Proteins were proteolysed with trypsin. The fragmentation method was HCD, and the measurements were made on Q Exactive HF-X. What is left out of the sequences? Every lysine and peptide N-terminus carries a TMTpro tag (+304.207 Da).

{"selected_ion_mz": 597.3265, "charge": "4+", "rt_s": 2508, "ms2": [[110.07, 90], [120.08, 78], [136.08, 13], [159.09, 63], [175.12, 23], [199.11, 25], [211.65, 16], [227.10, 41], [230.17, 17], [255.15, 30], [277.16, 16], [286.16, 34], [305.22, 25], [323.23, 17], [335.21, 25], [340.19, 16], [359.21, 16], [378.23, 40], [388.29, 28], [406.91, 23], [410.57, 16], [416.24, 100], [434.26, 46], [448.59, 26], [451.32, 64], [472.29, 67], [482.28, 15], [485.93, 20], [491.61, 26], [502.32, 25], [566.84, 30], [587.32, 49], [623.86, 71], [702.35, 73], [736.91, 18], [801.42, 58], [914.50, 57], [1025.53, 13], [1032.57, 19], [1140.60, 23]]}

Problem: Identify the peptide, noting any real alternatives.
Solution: EHKENPELVDDLSPR (0.90)

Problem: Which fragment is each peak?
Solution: 110.07: imm H | 175.12: y1 | 199.11: internal PE-CO | 227.10: internal PE | 255.15: y2-NH3 | 277.16: b2-H2O²⁺ | 286.16: b2²⁺ | 305.22: intact tag | 335.21: b3³⁺ | 340.19: internal PEL | 359.21: y3 | 378.23: b4³⁺ | 416.24: b5³⁺ | 434.26: b1 | 448.59: b6³⁺ | 472.29: y4 | 491.61: b7³⁺ | 502.32: b3²⁺ | 566.84: b4²⁺ | 587.32: y5 | 623.86: b5²⁺ | 702.35: y6 | 736.91: b7²⁺ | 801.42: y7 | 914.50: y8 | 1025.53: y9-H2O | 1140.60: y10

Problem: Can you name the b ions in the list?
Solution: b1, b2, b3, b4, b5, b6 and b7.